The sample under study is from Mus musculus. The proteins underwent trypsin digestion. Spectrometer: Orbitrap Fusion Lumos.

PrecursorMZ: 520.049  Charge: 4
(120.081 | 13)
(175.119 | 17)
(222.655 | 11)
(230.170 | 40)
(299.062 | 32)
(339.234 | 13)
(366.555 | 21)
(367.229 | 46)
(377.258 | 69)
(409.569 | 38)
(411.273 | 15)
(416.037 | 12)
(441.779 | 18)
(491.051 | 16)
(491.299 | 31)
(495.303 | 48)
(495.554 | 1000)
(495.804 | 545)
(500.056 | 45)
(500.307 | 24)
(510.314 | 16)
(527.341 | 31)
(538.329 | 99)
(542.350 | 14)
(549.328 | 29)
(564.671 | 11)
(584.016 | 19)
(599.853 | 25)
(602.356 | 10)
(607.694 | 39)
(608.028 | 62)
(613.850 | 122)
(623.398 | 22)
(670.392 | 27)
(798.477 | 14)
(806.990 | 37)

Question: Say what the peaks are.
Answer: y1 (175.119) | y3++ (222.655) | b1 (367.229) | b3++ (411.273) | b5++ (549.328) | b5+++ (366.555) | b6++ (613.850) | b6+++ (409.569) | b7++ (670.392) | y4-H3PO4 (527.341) | y6-H3PO4++ (377.258) | y7-H3PO4++ (441.779) | y11-H3PO4++ (806.990) | a1 (339.234) | precursor-H3PO4++++ (495.554) | immonium F (120.081) | intact tag (230.170) | precursor-H3PO4++++ 13C (495.804)

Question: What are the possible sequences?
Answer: (tmt)-HPK(tmt)FEEILT(ph)RLR
Confidence: 0.99
Competing matches: none

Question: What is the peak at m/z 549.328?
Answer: m/z 549.328 is b5++: the first 5 residues (HPKFE), charge 2+.